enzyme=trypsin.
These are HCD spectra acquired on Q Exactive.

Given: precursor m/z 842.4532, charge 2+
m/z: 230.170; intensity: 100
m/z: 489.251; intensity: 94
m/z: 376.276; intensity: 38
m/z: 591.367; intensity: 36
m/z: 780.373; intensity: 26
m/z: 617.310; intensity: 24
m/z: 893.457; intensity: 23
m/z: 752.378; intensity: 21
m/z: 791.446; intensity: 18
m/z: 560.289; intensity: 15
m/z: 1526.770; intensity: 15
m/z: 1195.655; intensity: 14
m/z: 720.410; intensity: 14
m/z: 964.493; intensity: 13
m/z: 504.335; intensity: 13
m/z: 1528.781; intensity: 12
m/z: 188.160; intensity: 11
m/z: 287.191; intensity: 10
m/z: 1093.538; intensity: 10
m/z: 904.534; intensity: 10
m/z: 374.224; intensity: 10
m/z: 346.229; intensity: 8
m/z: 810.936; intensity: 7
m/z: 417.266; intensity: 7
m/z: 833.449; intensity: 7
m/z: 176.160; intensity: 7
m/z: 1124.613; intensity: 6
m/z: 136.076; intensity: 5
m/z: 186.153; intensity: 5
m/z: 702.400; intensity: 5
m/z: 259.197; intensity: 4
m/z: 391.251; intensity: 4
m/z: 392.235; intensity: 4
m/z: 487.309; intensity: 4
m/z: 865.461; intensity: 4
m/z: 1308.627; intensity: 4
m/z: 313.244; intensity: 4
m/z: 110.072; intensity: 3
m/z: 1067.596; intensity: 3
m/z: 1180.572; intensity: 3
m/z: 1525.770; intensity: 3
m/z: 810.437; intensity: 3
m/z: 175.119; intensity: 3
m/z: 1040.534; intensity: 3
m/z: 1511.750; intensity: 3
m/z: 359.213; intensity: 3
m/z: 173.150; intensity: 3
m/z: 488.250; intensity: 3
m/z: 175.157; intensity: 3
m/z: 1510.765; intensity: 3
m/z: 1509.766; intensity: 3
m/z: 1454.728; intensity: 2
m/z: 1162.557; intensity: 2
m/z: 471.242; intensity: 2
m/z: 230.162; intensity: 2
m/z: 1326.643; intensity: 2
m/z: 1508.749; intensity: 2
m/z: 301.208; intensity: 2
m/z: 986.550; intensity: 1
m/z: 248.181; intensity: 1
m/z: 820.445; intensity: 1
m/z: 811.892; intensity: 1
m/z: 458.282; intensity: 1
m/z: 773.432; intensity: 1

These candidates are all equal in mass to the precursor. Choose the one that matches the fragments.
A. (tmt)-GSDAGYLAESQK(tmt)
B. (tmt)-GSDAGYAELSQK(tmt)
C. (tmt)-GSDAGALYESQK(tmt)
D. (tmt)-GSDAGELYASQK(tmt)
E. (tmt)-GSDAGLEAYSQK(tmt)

A
The number of matched b and y ions is 20 for A, 16 for B, 16 for C, 14 for D and 14 for E.

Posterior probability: 0.99
Interpreted peaks: 230.170 whole tag, 489.251 b3, 376.276 y1, 591.367 y3, 780.373 b6, 617.310 b5, 893.457 b7, 752.378 a6, 791.446 y5, 560.289 b4, 1195.655 y9, 720.410 y4, 964.493 b8, 504.335 y2, 287.191 b1, 1093.538 b9, 904.534 y6, 374.224 b2, 346.229 a2, 833.449 p-H2O++, 1124.613 y8, 136.076 Imm-Y, 702.400 y4-H2O, 259.197 a1, 487.309 y2-NH3, 865.461 a7, 1308.627 b11, 1067.596 y7, 1180.572 b10, 1162.557 b10-H2O, 471.242 b3-H2O, 773.432 y5-H2O